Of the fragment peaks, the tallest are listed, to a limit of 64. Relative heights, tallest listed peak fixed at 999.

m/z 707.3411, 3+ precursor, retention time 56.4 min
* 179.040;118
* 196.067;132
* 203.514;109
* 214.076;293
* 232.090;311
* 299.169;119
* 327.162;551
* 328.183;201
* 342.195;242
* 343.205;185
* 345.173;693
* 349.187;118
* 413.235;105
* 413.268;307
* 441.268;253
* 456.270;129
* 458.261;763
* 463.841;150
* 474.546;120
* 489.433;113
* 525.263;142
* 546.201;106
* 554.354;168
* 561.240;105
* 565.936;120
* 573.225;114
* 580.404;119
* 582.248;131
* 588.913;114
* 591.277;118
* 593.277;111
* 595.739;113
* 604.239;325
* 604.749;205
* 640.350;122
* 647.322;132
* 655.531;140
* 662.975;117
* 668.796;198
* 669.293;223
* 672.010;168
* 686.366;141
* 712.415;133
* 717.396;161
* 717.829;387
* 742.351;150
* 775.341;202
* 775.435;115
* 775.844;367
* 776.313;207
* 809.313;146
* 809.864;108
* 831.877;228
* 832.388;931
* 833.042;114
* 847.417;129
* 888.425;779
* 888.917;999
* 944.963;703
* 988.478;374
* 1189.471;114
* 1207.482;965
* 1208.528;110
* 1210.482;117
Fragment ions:
349.19,y3 +MAK
1207.48,y10
604.24,y10++
717.83,y12++ +VK
775.34,y13++ +D
831.88,y14++ +L
888.43,y15++ +L
944.96,y16++ +I
988.48,y17++ +S
232.09,b2 +(cam)-SS
345.17,b3 +I
458.26,b4 +L
686.37,b6 +LD
1189.47,y10-H2O
595.74,y10-NH3++
327.16,b3-H2O
328.18,internal LDV
441.27,internal LLDV
775.84,y13++ iso1
Peptide: (cam)-SSILLDVKPWDDETDMAK
Estimated confidence: toss-up
Measured neutral mass: 2119.001 Da

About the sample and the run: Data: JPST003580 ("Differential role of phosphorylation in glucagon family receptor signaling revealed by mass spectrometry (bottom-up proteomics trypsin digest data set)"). The sample under study is from Homo sapiens. Sample conditions: strain: FreeStyle 293-F; material: cells; treatment: GIP (1-42); dose: 1 µM; time: 10 min. The digest was prepared with trypsin.